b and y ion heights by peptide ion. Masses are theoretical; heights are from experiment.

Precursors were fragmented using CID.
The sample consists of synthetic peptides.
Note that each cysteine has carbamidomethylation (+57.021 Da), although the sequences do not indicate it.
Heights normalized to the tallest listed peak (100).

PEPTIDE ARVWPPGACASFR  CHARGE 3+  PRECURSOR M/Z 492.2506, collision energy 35
mass_to_charge: 164.111 RelativeIntensity: 1 id: b(3)++, mass_to_charge: 175.119 RelativeIntensity: 9 id: y(1),
mass_to_charge: 205.113 RelativeIntensity: 2 id: y(3)++, mass_to_charge: 228.146 RelativeIntensity: 3 id: b(2),
mass_to_charge: 257.150 RelativeIntensity: 3 id: b(4)++, mass_to_charge: 305.677 RelativeIntensity: 14 id: b(5)++,
mass_to_charge: 320.647 RelativeIntensity: 18 id: y(5)++, mass_to_charge: 322.187 RelativeIntensity: 5 id: y(2),
mass_to_charge: 327.214 RelativeIntensity: 4 id: b(3), mass_to_charge: 354.203 RelativeIntensity: 13 id: b(6)++,
mass_to_charge: 356.166 RelativeIntensity: 10 id: y(6)++, mass_to_charge: 382.714 RelativeIntensity: 15 id: b(7)++,
mass_to_charge: 409.219 RelativeIntensity: 20 id: y(3), mass_to_charge: 418.232 RelativeIntensity: 71 id: b(8)++,
mass_to_charge: 433.203 RelativeIntensity: 5 id: y(8)++, mass_to_charge: 480.257 RelativeIntensity: 100 id: y(4),
mass_to_charge: 481.729 RelativeIntensity: 84 id: y(9)++, mass_to_charge: 498.248 RelativeIntensity: 6 id: b(9)++,
mass_to_charge: 513.293 RelativeIntensity: 45 id: b(4), mass_to_charge: 533.766 RelativeIntensity: 18 id: b(10)++,
mass_to_charge: 574.769 RelativeIntensity: 6 id: y(10)++, mass_to_charge: 577.282 RelativeIntensity: 14 id: b(11)++,
mass_to_charge: 610.346 RelativeIntensity: 5 id: b(5), mass_to_charge: 640.287 RelativeIntensity: 30 id: y(5),
mass_to_charge: 650.816 RelativeIntensity: 7 id: b(12)++, mass_to_charge: 702.354 RelativeIntensity: 1 id: y(12)++,
mass_to_charge: 707.399 RelativeIntensity: 4 id: b(6), mass_to_charge: 711.324 RelativeIntensity: 7 id: y(6),
mass_to_charge: 764.420 RelativeIntensity: 7 id: b(7), mass_to_charge: 768.346 RelativeIntensity: 13 id: y(7),
mass_to_charge: 835.457 RelativeIntensity: 8 id: b(8), mass_to_charge: 865.398 RelativeIntensity: 12 id: y(8),
mass_to_charge: 962.451 RelativeIntensity: 1 id: y(9), mass_to_charge: 995.488 RelativeIntensity: 1 id: b(9)

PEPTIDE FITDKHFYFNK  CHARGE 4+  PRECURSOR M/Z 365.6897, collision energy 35
mass_to_charge: 131.081 RelativeIntensity: 1 id: y(2)++, mass_to_charge: 147.113 RelativeIntensity: 3 id: y(1),
mass_to_charge: 204.616 RelativeIntensity: 1 id: y(3)++, mass_to_charge: 248.134 RelativeIntensity: 1 id: b(6)+++,
mass_to_charge: 261.156 RelativeIntensity: 12 id: y(2), mass_to_charge: 261.160 RelativeIntensity: 12 id: b(2),
mass_to_charge: 286.147 RelativeIntensity: 2 id: y(4)++, mass_to_charge: 297.157 RelativeIntensity: 1 id: b(7)+++,
mass_to_charge: 303.168 RelativeIntensity: 1 id: b(5)++, mass_to_charge: 328.508 RelativeIntensity: 10 id: y(7)+++,
mass_to_charge: 351.512 RelativeIntensity: 11 id: b(8)+++, mass_to_charge: 359.682 RelativeIntensity: 16 id: y(5)++,
mass_to_charge: 362.207 RelativeIntensity: 1 id: b(3), mass_to_charge: 371.698 RelativeIntensity: 2 id: b(6)++,
mass_to_charge: 400.533 RelativeIntensity: 74 id: y(9)+++, mass_to_charge: 400.534 RelativeIntensity: 74 id: b(9)+++,
mass_to_charge: 408.224 RelativeIntensity: 20 id: y(3), mass_to_charge: 428.211 RelativeIntensity: 3 id: y(6)++,
mass_to_charge: 438.549 RelativeIntensity: 100 id: b(10)+++, mass_to_charge: 445.232 RelativeIntensity: 3 id: b(7)++,
mass_to_charge: 477.234 RelativeIntensity: 2 id: b(4), mass_to_charge: 492.259 RelativeIntensity: 6 id: y(7)++,
mass_to_charge: 526.764 RelativeIntensity: 3 id: b(8)++, mass_to_charge: 549.772 RelativeIntensity: 4 id: y(8)++,
mass_to_charge: 571.287 RelativeIntensity: 5 id: y(4), mass_to_charge: 600.296 RelativeIntensity: 15 id: y(9)++,
mass_to_charge: 600.298 RelativeIntensity: 15 id: b(9)++, mass_to_charge: 605.329 RelativeIntensity: 3 id: b(5),
mass_to_charge: 656.838 RelativeIntensity: 1 id: y(10)++, mass_to_charge: 657.319 RelativeIntensity: 1 id: b(10)++,
mass_to_charge: 718.356 RelativeIntensity: 1 id: y(5), mass_to_charge: 742.388 RelativeIntensity: 1 id: b(6),
mass_to_charge: 855.415 RelativeIntensity: 1 id: y(6), mass_to_charge: 889.457 RelativeIntensity: 1 id: b(7),
mass_to_charge: 1052.520 RelativeIntensity: 1 id: b(8)

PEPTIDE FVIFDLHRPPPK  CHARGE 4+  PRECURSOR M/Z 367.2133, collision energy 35
mass_to_charge: 147.113 RelativeIntensity: 1 id: y(1), mass_to_charge: 171.113 RelativeIntensity: 1 id: y(3)++,
mass_to_charge: 244.482 RelativeIntensity: 1 id: y(6)+++, mass_to_charge: 247.144 RelativeIntensity: 8 id: b(2),
mass_to_charge: 282.177 RelativeIntensity: 23 id: y(7)+++, mass_to_charge: 297.690 RelativeIntensity: 1 id: y(5)++,
mass_to_charge: 320.519 RelativeIntensity: 1 id: y(8)+++, mass_to_charge: 341.218 RelativeIntensity: 1 id: y(3),
mass_to_charge: 343.527 RelativeIntensity: 1 id: b(8)+++, mass_to_charge: 375.878 RelativeIntensity: 1 id: b(9)+++,
mass_to_charge: 407.236 RelativeIntensity: 100 id: y(10)+++, mass_to_charge: 422.761 RelativeIntensity: 2 id: y(7)++,
mass_to_charge: 436.737 RelativeIntensity: 1 id: b(7)++, mass_to_charge: 438.271 RelativeIntensity: 2 id: y(4),
mass_to_charge: 440.259 RelativeIntensity: 9 id: y(11)+++, mass_to_charge: 440.580 RelativeIntensity: 9 id: b(11)+++,
mass_to_charge: 480.275 RelativeIntensity: 9 id: y(8)++, mass_to_charge: 507.297 RelativeIntensity: 1 id: b(4),
mass_to_charge: 514.787 RelativeIntensity: 1 id: b(8)++, mass_to_charge: 553.809 RelativeIntensity: 11 id: y(9)++,
mass_to_charge: 563.314 RelativeIntensity: 1 id: b(9)++, mass_to_charge: 594.372 RelativeIntensity: 1 id: y(5),
mass_to_charge: 610.351 RelativeIntensity: 1 id: y(10)++, mass_to_charge: 611.840 RelativeIntensity: 1 id: b(10)++,
mass_to_charge: 622.324 RelativeIntensity: 2 id: b(5), mass_to_charge: 731.431 RelativeIntensity: 1 id: y(6),
mass_to_charge: 735.408 RelativeIntensity: 1 id: b(6), mass_to_charge: 872.466 RelativeIntensity: 1 id: b(7),
mass_to_charge: 1028.568 RelativeIntensity: 1 id: b(8)

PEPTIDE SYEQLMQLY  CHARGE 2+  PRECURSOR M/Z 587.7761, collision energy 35
mass_to_charge: 182.081 RelativeIntensity: 20 id: y(1), mass_to_charge: 251.103 RelativeIntensity: 8 id: b(2),
mass_to_charge: 295.165 RelativeIntensity: 19 id: y(2), mass_to_charge: 380.145 RelativeIntensity: 6 id: b(3),
mass_to_charge: 423.224 RelativeIntensity: 76 id: y(3), mass_to_charge: 508.204 RelativeIntensity: 20 id: b(4),
mass_to_charge: 554.264 RelativeIntensity: 51 id: y(4), mass_to_charge: 621.288 RelativeIntensity: 45 id: b(5),
mass_to_charge: 667.348 RelativeIntensity: 16 id: y(5), mass_to_charge: 752.328 RelativeIntensity: 100 id: b(6),
mass_to_charge: 795.407 RelativeIntensity: 7 id: y(6), mass_to_charge: 880.387 RelativeIntensity: 21 id: b(7),
mass_to_charge: 924.450 RelativeIntensity: 7 id: y(7), mass_to_charge: 993.471 RelativeIntensity: 48 id: b(8)

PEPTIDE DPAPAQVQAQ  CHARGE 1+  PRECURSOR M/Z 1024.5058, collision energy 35
mass_to_charge: 346.172 RelativeIntensity: 1 id: y(3), mass_to_charge: 381.177 RelativeIntensity: 1 id: b(4),
mass_to_charge: 445.241 RelativeIntensity: 1 id: y(4), mass_to_charge: 452.214 RelativeIntensity: 1 id: b(5),
mass_to_charge: 573.299 RelativeIntensity: 3 id: y(5), mass_to_charge: 580.273 RelativeIntensity: 13 id: b(6),
mass_to_charge: 644.336 RelativeIntensity: 1 id: y(6), mass_to_charge: 679.341 RelativeIntensity: 52 id: b(7),
mass_to_charge: 741.389 RelativeIntensity: 80 id: y(7), mass_to_charge: 807.400 RelativeIntensity: 47 id: b(8),
mass_to_charge: 812.426 RelativeIntensity: 27 id: y(8), mass_to_charge: 878.437 RelativeIntensity: 100 id: b(9),
mass_to_charge: 909.479 RelativeIntensity: 7 id: y(9)

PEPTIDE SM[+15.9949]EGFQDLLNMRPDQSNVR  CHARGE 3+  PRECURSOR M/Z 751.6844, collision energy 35
mass_to_charge: 235.075 RelativeIntensity: 3 id: b(2), mass_to_charge: 238.135 RelativeIntensity: 1 id: y(4)++,
mass_to_charge: 274.187 RelativeIntensity: 1 id: y(2), mass_to_charge: 302.164 RelativeIntensity: 1 id: y(5)++,
mass_to_charge: 364.117 RelativeIntensity: 2 id: b(3), mass_to_charge: 388.230 RelativeIntensity: 1 id: y(3),
mass_to_charge: 408.204 RelativeIntensity: 1 id: y(7)++, mass_to_charge: 421.139 RelativeIntensity: 2 id: b(4),
mass_to_charge: 475.262 RelativeIntensity: 1 id: y(4), mass_to_charge: 486.254 RelativeIntensity: 5 id: y(8)++,
mass_to_charge: 551.775 RelativeIntensity: 5 id: y(9)++, mass_to_charge: 568.207 RelativeIntensity: 3 id: b(5),
mass_to_charge: 603.321 RelativeIntensity: 6 id: y(5), mass_to_charge: 608.796 RelativeIntensity: 14 id: y(10)++,
mass_to_charge: 665.338 RelativeIntensity: 12 id: y(11)++, mass_to_charge: 696.266 RelativeIntensity: 3 id: b(6),
mass_to_charge: 718.348 RelativeIntensity: 2 id: y(6), mass_to_charge: 719.826 RelativeIntensity: 8 id: b(12)++,
mass_to_charge: 721.880 RelativeIntensity: 11 id: y(12)++, mass_to_charge: 768.353 RelativeIntensity: 1 id: b(13)++,
mass_to_charge: 779.394 RelativeIntensity: 22 id: y(13)++, mass_to_charge: 811.293 RelativeIntensity: 2 id: b(7),
mass_to_charge: 815.401 RelativeIntensity: 5 id: y(7), mass_to_charge: 825.866 RelativeIntensity: 1 id: b(14)++,
mass_to_charge: 843.423 RelativeIntensity: 34 id: y(14)++, mass_to_charge: 916.957 RelativeIntensity: 19 id: y(15)++,
mass_to_charge: 924.377 RelativeIntensity: 2 id: b(8), mass_to_charge: 933.411 RelativeIntensity: 3 id: b(16)++,
mass_to_charge: 945.468 RelativeIntensity: 58 id: y(16)++, mass_to_charge: 971.502 RelativeIntensity: 1 id: y(8),
mass_to_charge: 990.433 RelativeIntensity: 1 id: b(17)++, mass_to_charge: 1009.989 RelativeIntensity: 100 id: y(17)++,
mass_to_charge: 1037.461 RelativeIntensity: 2 id: b(9), mass_to_charge: 1039.967 RelativeIntensity: 1 id: b(18)++,
mass_to_charge: 1083.507 RelativeIntensity: 1 id: y(18)++, mass_to_charge: 1102.542 RelativeIntensity: 1 id: y(9),
mass_to_charge: 1151.504 RelativeIntensity: 1 id: b(10), mass_to_charge: 1216.585 RelativeIntensity: 1 id: y(10),
mass_to_charge: 1282.544 RelativeIntensity: 1 id: b(11), mass_to_charge: 1329.669 RelativeIntensity: 2 id: y(11),
mass_to_charge: 1438.645 RelativeIntensity: 1 id: b(12)

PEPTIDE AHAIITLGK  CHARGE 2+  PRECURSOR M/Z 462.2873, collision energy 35
mass_to_charge: 147.113 RelativeIntensity: 1 id: y(1), mass_to_charge: 197.116 RelativeIntensity: 1 id: b(4)++,
mass_to_charge: 204.134 RelativeIntensity: 3 id: y(2), mass_to_charge: 209.103 RelativeIntensity: 48 id: b(2),
mass_to_charge: 253.658 RelativeIntensity: 1 id: b(5)++, mass_to_charge: 266.179 RelativeIntensity: 1 id: y(5)++,
mass_to_charge: 280.140 RelativeIntensity: 17 id: b(3), mass_to_charge: 304.182 RelativeIntensity: 1 id: b(6)++,
mass_to_charge: 317.218 RelativeIntensity: 2 id: y(3), mass_to_charge: 358.239 RelativeIntensity: 1 id: y(7)++,
mass_to_charge: 360.724 RelativeIntensity: 1 id: b(7)++, mass_to_charge: 389.235 RelativeIntensity: 1 id: b(8)++,
mass_to_charge: 393.224 RelativeIntensity: 6 id: b(4), mass_to_charge: 418.266 RelativeIntensity: 6 id: y(4),
mass_to_charge: 426.769 RelativeIntensity: 35 id: y(8)++, mass_to_charge: 506.309 RelativeIntensity: 4 id: b(5),
mass_to_charge: 531.350 RelativeIntensity: 12 id: y(5), mass_to_charge: 607.356 RelativeIntensity: 2 id: b(6),
mass_to_charge: 644.434 RelativeIntensity: 28 id: y(6), mass_to_charge: 715.471 RelativeIntensity: 100 id: y(7),
mass_to_charge: 720.440 RelativeIntensity: 3 id: b(7), mass_to_charge: 777.462 RelativeIntensity: 3 id: b(8),
mass_to_charge: 852.530 RelativeIntensity: 1 id: y(8)

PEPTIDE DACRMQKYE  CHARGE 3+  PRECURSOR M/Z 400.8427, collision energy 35
mass_to_charge: 148.060 RelativeIntensity: 9 id: y(1), mass_to_charge: 187.071 RelativeIntensity: 44 id: b(2),
mass_to_charge: 220.113 RelativeIntensity: 1 id: y(3)++, mass_to_charge: 252.105 RelativeIntensity: 5 id: b(4)++,
mass_to_charge: 284.142 RelativeIntensity: 2 id: y(4)++, mass_to_charge: 311.124 RelativeIntensity: 6 id: y(2),
mass_to_charge: 317.625 RelativeIntensity: 6 id: b(5)++, mass_to_charge: 347.102 RelativeIntensity: 9 id: b(3),
mass_to_charge: 349.663 RelativeIntensity: 5 id: y(5)++, mass_to_charge: 381.655 RelativeIntensity: 10 id: b(6)++,
mass_to_charge: 427.713 RelativeIntensity: 100 id: y(6)++, mass_to_charge: 439.219 RelativeIntensity: 15 id: y(3),
mass_to_charge: 445.702 RelativeIntensity: 2 id: b(7)++, mass_to_charge: 503.203 RelativeIntensity: 4 id: b(4),
mass_to_charge: 527.234 RelativeIntensity: 29 id: b(8)++, mass_to_charge: 543.247 RelativeIntensity: 12 id: y(8)++,
mass_to_charge: 567.277 RelativeIntensity: 18 id: y(4), mass_to_charge: 634.244 RelativeIntensity: 1 id: b(5),
mass_to_charge: 698.318 RelativeIntensity: 5 id: y(5), mass_to_charge: 762.302 RelativeIntensity: 1 id: b(6),
mass_to_charge: 854.419 RelativeIntensity: 1 id: y(6), mass_to_charge: 890.397 RelativeIntensity: 1 id: b(7)

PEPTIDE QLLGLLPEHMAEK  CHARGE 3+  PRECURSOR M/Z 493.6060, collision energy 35
mass_to_charge: 147.113 RelativeIntensity: 1 id: y(1), mass_to_charge: 174.100 RelativeIntensity: 1 id: y(3)++,
mass_to_charge: 242.150 RelativeIntensity: 3 id: b(2), mass_to_charge: 276.155 RelativeIntensity: 1 id: y(2),
mass_to_charge: 308.150 RelativeIntensity: 5 id: y(5)++, mass_to_charge: 347.193 RelativeIntensity: 2 id: y(3),
mass_to_charge: 355.234 RelativeIntensity: 2 id: b(3), mass_to_charge: 372.671 RelativeIntensity: 1 id: y(6)++,
mass_to_charge: 412.255 RelativeIntensity: 4 id: b(4), mass_to_charge: 421.197 RelativeIntensity: 100 id: y(7)++,
mass_to_charge: 477.739 RelativeIntensity: 51 id: y(8)++, mass_to_charge: 478.233 RelativeIntensity: 38 id: y(4),
mass_to_charge: 501.293 RelativeIntensity: 1 id: b(9)++, mass_to_charge: 525.340 RelativeIntensity: 1 id: b(5),
mass_to_charge: 534.281 RelativeIntensity: 9 id: y(9)++, mass_to_charge: 562.792 RelativeIntensity: 54 id: y(10)++,
mass_to_charge: 566.813 RelativeIntensity: 1 id: b(10)++, mass_to_charge: 602.331 RelativeIntensity: 1 id: b(11)++,
mass_to_charge: 615.292 RelativeIntensity: 6 id: y(5), mass_to_charge: 619.334 RelativeIntensity: 62 id: y(11)++,
mass_to_charge: 638.424 RelativeIntensity: 2 id: b(6), mass_to_charge: 666.853 RelativeIntensity: 5 id: b(12)++,
mass_to_charge: 675.876 RelativeIntensity: 2 id: y(12)++, mass_to_charge: 735.476 RelativeIntensity: 1 id: b(7),
mass_to_charge: 744.334 RelativeIntensity: 4 id: y(6), mass_to_charge: 841.387 RelativeIntensity: 23 id: y(7),
mass_to_charge: 864.519 RelativeIntensity: 1 id: b(8), mass_to_charge: 954.471 RelativeIntensity: 1 id: y(8),
mass_to_charge: 1001.578 RelativeIntensity: 1 id: b(9), mass_to_charge: 1067.555 RelativeIntensity: 1 id: y(9)

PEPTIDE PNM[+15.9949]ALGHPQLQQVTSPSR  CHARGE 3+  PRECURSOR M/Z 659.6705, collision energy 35
mass_to_charge: 212.103 RelativeIntensity: 9 id: b(2), mass_to_charge: 262.151 RelativeIntensity: 2 id: y(2),
mass_to_charge: 274.145 RelativeIntensity: 1 id: y(5)++, mass_to_charge: 359.138 RelativeIntensity: 22 id: b(3),
mass_to_charge: 359.204 RelativeIntensity: 22 id: y(3), mass_to_charge: 369.174 RelativeIntensity: 3 id: b(7)++,
mass_to_charge: 387.709 RelativeIntensity: 1 id: y(7)++, mass_to_charge: 417.700 RelativeIntensity: 1 id: b(8)++,
mass_to_charge: 430.175 RelativeIntensity: 6 id: b(4), mass_to_charge: 446.236 RelativeIntensity: 20 id: y(4),
mass_to_charge: 451.738 RelativeIntensity: 3 id: y(8)++, mass_to_charge: 481.729 RelativeIntensity: 15 id: b(9)++,
mass_to_charge: 508.280 RelativeIntensity: 1 id: y(9)++, mass_to_charge: 538.271 RelativeIntensity: 13 id: b(10)++,
mass_to_charge: 543.260 RelativeIntensity: 9 id: b(5), mass_to_charge: 547.283 RelativeIntensity: 69 id: y(5),
mass_to_charge: 572.309 RelativeIntensity: 2 id: y(10)++, mass_to_charge: 600.281 RelativeIntensity: 4 id: b(6),
mass_to_charge: 602.301 RelativeIntensity: 23 id: b(11)++, mass_to_charge: 620.836 RelativeIntensity: 100 id: y(11)++,
mass_to_charge: 646.352 RelativeIntensity: 35 id: y(6), mass_to_charge: 666.330 RelativeIntensity: 9 id: b(12)++,
mass_to_charge: 689.365 RelativeIntensity: 5 id: y(12)++, mass_to_charge: 715.864 RelativeIntensity: 21 id: b(13)++,
mass_to_charge: 717.876 RelativeIntensity: 38 id: y(13)++, mass_to_charge: 737.340 RelativeIntensity: 66 id: b(7),
mass_to_charge: 766.388 RelativeIntensity: 4 id: b(14)++, mass_to_charge: 774.410 RelativeIntensity: 53 id: y(7),
mass_to_charge: 774.418 RelativeIntensity: 53 id: y(14)++, mass_to_charge: 834.393 RelativeIntensity: 1 id: b(8),
mass_to_charge: 858.430 RelativeIntensity: 1 id: b(16)++, mass_to_charge: 883.454 RelativeIntensity: 65 id: y(16)++,
mass_to_charge: 902.469 RelativeIntensity: 21 id: y(8), mass_to_charge: 940.476 RelativeIntensity: 39 id: y(17)++,
mass_to_charge: 962.451 RelativeIntensity: 3 id: b(9), mass_to_charge: 1015.553 RelativeIntensity: 18 id: y(9),
mass_to_charge: 1075.535 RelativeIntensity: 4 id: b(10), mass_to_charge: 1143.612 RelativeIntensity: 1 id: y(10),
mass_to_charge: 1203.594 RelativeIntensity: 3 id: b(11), mass_to_charge: 1240.664 RelativeIntensity: 9 id: y(11),
mass_to_charge: 1331.652 RelativeIntensity: 1 id: b(12), mass_to_charge: 1377.723 RelativeIntensity: 1 id: y(12),
mass_to_charge: 1430.721 RelativeIntensity: 1 id: b(13), mass_to_charge: 1434.745 RelativeIntensity: 1 id: y(13)

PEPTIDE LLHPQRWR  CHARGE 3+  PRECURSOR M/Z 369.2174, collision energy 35
mass_to_charge: 175.119 RelativeIntensity: 3 id: y(1), mass_to_charge: 227.175 RelativeIntensity: 14 id: b(2),
mass_to_charge: 231.147 RelativeIntensity: 1 id: b(4)++, mass_to_charge: 259.153 RelativeIntensity: 1 id: y(3)++,
mass_to_charge: 295.176 RelativeIntensity: 1 id: b(5)++, mass_to_charge: 323.183 RelativeIntensity: 1 id: y(4)++,
mass_to_charge: 361.198 RelativeIntensity: 3 id: y(2), mass_to_charge: 364.234 RelativeIntensity: 10 id: b(3),
mass_to_charge: 373.227 RelativeIntensity: 1 id: b(6)++, mass_to_charge: 440.238 RelativeIntensity: 100 id: y(6)++,
mass_to_charge: 461.287 RelativeIntensity: 1 id: b(4), mass_to_charge: 496.780 RelativeIntensity: 19 id: y(7)++,
mass_to_charge: 517.299 RelativeIntensity: 1 id: y(3), mass_to_charge: 589.346 RelativeIntensity: 1 id: b(5),
mass_to_charge: 645.358 RelativeIntensity: 1 id: y(4), mass_to_charge: 742.411 RelativeIntensity: 1 id: y(5)

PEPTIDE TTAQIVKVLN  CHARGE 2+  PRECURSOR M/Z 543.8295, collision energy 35
mass_to_charge: 203.103 RelativeIntensity: 10 id: b(2), mass_to_charge: 246.145 RelativeIntensity: 11 id: y(2),
mass_to_charge: 274.140 RelativeIntensity: 3 id: b(3), mass_to_charge: 343.234 RelativeIntensity: 1 id: y(6)++,
mass_to_charge: 345.213 RelativeIntensity: 6 id: y(3), mass_to_charge: 371.727 RelativeIntensity: 7 id: b(7)++,
mass_to_charge: 402.198 RelativeIntensity: 15 id: b(4), mass_to_charge: 407.263 RelativeIntensity: 7 id: y(7)++,
mass_to_charge: 421.261 RelativeIntensity: 62 id: b(8)++, mass_to_charge: 442.782 RelativeIntensity: 23 id: y(8)++,
mass_to_charge: 473.308 RelativeIntensity: 34 id: y(4), mass_to_charge: 477.803 RelativeIntensity: 100 id: b(9)++,
mass_to_charge: 493.306 RelativeIntensity: 1 id: y(9)++, mass_to_charge: 515.282 RelativeIntensity: 46 id: b(5),
mass_to_charge: 572.377 RelativeIntensity: 55 id: y(5), mass_to_charge: 614.351 RelativeIntensity: 56 id: b(6),
mass_to_charge: 685.461 RelativeIntensity: 27 id: y(6), mass_to_charge: 742.446 RelativeIntensity: 21 id: b(7),
mass_to_charge: 813.519 RelativeIntensity: 13 id: y(7), mass_to_charge: 841.514 RelativeIntensity: 85 id: b(8),
mass_to_charge: 884.556 RelativeIntensity: 18 id: y(8), mass_to_charge: 954.598 RelativeIntensity: 74 id: b(9),
mass_to_charge: 985.604 RelativeIntensity: 1 id: y(9)

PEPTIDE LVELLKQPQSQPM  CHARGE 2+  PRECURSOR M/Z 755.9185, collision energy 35
mass_to_charge: 247.111 RelativeIntensity: 30 id: y(2), mass_to_charge: 342.202 RelativeIntensity: 3 id: b(3),
mass_to_charge: 375.170 RelativeIntensity: 1 id: y(3), mass_to_charge: 455.286 RelativeIntensity: 9 id: b(4),
mass_to_charge: 461.292 RelativeIntensity: 2 id: b(8)++, mass_to_charge: 462.202 RelativeIntensity: 4 id: y(4),
mass_to_charge: 472.237 RelativeIntensity: 1 id: y(8)++, mass_to_charge: 525.321 RelativeIntensity: 1 id: b(9)++,
mass_to_charge: 568.370 RelativeIntensity: 30 id: b(5), mass_to_charge: 585.321 RelativeIntensity: 1 id: y(10)++,
mass_to_charge: 590.260 RelativeIntensity: 9 id: y(5), mass_to_charge: 632.867 RelativeIntensity: 11 id: b(11)++,
mass_to_charge: 649.842 RelativeIntensity: 7 id: y(11)++, mass_to_charge: 681.393 RelativeIntensity: 7 id: b(12)++,
mass_to_charge: 687.313 RelativeIntensity: 40 id: y(6), mass_to_charge: 696.465 RelativeIntensity: 21 id: b(6),
mass_to_charge: 699.376 RelativeIntensity: 11 id: y(12)++, mass_to_charge: 815.372 RelativeIntensity: 31 id: y(7),
mass_to_charge: 824.524 RelativeIntensity: 35 id: b(7), mass_to_charge: 921.577 RelativeIntensity: 1 id: b(8),
mass_to_charge: 943.467 RelativeIntensity: 27 id: y(8), mass_to_charge: 1049.635 RelativeIntensity: 7 id: b(9),
mass_to_charge: 1056.551 RelativeIntensity: 9 id: y(9), mass_to_charge: 1136.667 RelativeIntensity: 8 id: b(10),
mass_to_charge: 1169.635 RelativeIntensity: 3 id: y(10), mass_to_charge: 1264.726 RelativeIntensity: 100 id: b(11),
mass_to_charge: 1298.677 RelativeIntensity: 1 id: y(11)

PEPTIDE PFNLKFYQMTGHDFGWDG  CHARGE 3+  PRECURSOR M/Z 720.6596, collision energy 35
mass_to_charge: 245.128 RelativeIntensity: 1 id: b(2), mass_to_charge: 359.171 RelativeIntensity: 2 id: b(3),
mass_to_charge: 374.213 RelativeIntensity: 1 id: b(6)++, mass_to_charge: 377.146 RelativeIntensity: 1 id: y(3),
mass_to_charge: 417.164 RelativeIntensity: 2 id: y(7)++, mass_to_charge: 434.167 RelativeIntensity: 1 id: y(4),
mass_to_charge: 445.675 RelativeIntensity: 1 id: y(8)++, mass_to_charge: 472.255 RelativeIntensity: 1 id: b(4),
mass_to_charge: 496.199 RelativeIntensity: 1 id: y(9)++, mass_to_charge: 581.235 RelativeIntensity: 3 id: y(5),
mass_to_charge: 585.294 RelativeIntensity: 5 id: b(9)++, mass_to_charge: 600.350 RelativeIntensity: 1 id: b(5),
mass_to_charge: 625.748 RelativeIntensity: 2 id: y(11)++, mass_to_charge: 635.818 RelativeIntensity: 3 id: b(10)++,
mass_to_charge: 664.329 RelativeIntensity: 8 id: b(11)++, mass_to_charge: 696.262 RelativeIntensity: 100 id: y(6),
mass_to_charge: 707.280 RelativeIntensity: 6 id: y(12)++, mass_to_charge: 732.858 RelativeIntensity: 1 id: b(12)++,
mass_to_charge: 747.419 RelativeIntensity: 1 id: b(6), mass_to_charge: 780.814 RelativeIntensity: 1 id: y(13)++,
mass_to_charge: 790.372 RelativeIntensity: 3 id: b(13)++, mass_to_charge: 833.321 RelativeIntensity: 1 id: y(7),
mass_to_charge: 844.862 RelativeIntensity: 1 id: y(14)++, mass_to_charge: 863.906 RelativeIntensity: 7 id: b(14)++,
mass_to_charge: 890.343 RelativeIntensity: 3 id: y(8), mass_to_charge: 892.417 RelativeIntensity: 17 id: b(15)++,
mass_to_charge: 901.404 RelativeIntensity: 2 id: y(15)++, mass_to_charge: 910.482 RelativeIntensity: 1 id: b(7),
mass_to_charge: 958.425 RelativeIntensity: 2 id: y(16)++, mass_to_charge: 985.456 RelativeIntensity: 52 id: b(16)++,
mass_to_charge: 991.390 RelativeIntensity: 3 id: y(9), mass_to_charge: 1031.959 RelativeIntensity: 3 id: y(17)++,
mass_to_charge: 1038.541 RelativeIntensity: 1 id: b(8), mass_to_charge: 1042.970 RelativeIntensity: 2 id: b(17)++,
mass_to_charge: 1122.431 RelativeIntensity: 2 id: y(10), mass_to_charge: 1169.581 RelativeIntensity: 1 id: b(9),
mass_to_charge: 1270.629 RelativeIntensity: 1 id: b(10), mass_to_charge: 1327.650 RelativeIntensity: 1 id: b(11),
mass_to_charge: 1413.553 RelativeIntensity: 1 id: y(12)